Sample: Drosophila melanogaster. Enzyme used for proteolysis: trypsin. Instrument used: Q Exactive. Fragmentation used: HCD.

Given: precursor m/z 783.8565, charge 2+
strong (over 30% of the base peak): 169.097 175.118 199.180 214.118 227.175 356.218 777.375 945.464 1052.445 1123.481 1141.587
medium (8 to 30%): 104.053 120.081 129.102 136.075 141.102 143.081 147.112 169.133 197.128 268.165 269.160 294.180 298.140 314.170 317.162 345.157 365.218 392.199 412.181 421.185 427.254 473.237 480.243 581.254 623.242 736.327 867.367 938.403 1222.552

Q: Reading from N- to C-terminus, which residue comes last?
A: Arginine (R)

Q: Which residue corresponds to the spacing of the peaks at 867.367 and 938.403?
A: Gap: 71.036 | Match: alanine (A) | Residue mass: 71.037

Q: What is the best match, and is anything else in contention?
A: AAAMVANAMLSDMDR 99%

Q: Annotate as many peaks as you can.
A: 175.118 -> y1 +R, 421.185 -> y3 +MD, 623.242 -> y5 +SD, 736.327 -> y6 +L, 867.367 -> y7 +M, 938.403 -> y8 +A, 1052.445 -> y9 +N, 1123.481 -> y10 +A, 1222.552 -> y11 +V, 143.081 -> b2 +AA, 214.118 -> b3 +A, 345.157 -> b4 +M, 317.162 -> a4, 104.053 -> immonium M

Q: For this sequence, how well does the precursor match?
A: The calculated value is m/z 783.8573, and the resulting error is -1.0 ppm.

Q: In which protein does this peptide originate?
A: Uncharacterized protein, isoform A (Dmel\CG7692, Q9VVF8), residues 754 to 768 (shared; other genes: 1).